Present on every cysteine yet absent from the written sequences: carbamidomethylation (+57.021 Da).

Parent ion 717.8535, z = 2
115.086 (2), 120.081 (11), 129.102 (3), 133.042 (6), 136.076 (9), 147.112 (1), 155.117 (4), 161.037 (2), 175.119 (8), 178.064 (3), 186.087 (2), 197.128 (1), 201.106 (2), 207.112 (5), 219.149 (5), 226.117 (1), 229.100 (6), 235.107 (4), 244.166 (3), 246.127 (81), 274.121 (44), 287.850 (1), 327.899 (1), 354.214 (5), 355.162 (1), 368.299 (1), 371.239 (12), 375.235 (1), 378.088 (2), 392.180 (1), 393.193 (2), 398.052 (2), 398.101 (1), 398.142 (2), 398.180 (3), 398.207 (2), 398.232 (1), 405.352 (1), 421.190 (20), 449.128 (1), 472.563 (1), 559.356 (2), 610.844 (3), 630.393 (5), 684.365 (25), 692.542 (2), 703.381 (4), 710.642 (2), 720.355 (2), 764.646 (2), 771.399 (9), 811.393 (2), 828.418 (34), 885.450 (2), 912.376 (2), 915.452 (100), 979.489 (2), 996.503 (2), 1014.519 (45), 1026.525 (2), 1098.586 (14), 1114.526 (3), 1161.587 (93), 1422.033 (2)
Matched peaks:
120.081  Imm-F
133.042  a1
175.119  y1
197.128  internal PV
246.127  a2
274.121  b2
354.214  y3-NH3
371.239  y3
393.193  a3
421.190  b3
684.365  y6
771.399  y7
811.393  y8-NH3
828.418  y8
915.452  y9
996.503  y10-H2O
1014.519  y10
1161.587  y11
Ranked matches:
1. CIFVSGSPSEPVR, 0.99
PTMs: only the fixed ones | Chemical formula: C62H99N17O20S | Monoisotopic mass: 1433.6973 Da | Precursor mass error: -3.4 ppm | Intensity explained: 80% | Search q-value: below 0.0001 | Protein match: Putative malic enzyme (A0A3Q0KMA4) | Protein positions: 433-445 | Order not fixed by the main ion series: C1-I2, P8-E10, P11-V12

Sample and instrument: Sample origin: Schistosoma mansoni. The sample: material: esophageal fragment of adult worm; time: adult, 45 days after mouse infection. Proteins were digested with trypsin. The measurements were made on Q Exactive HF.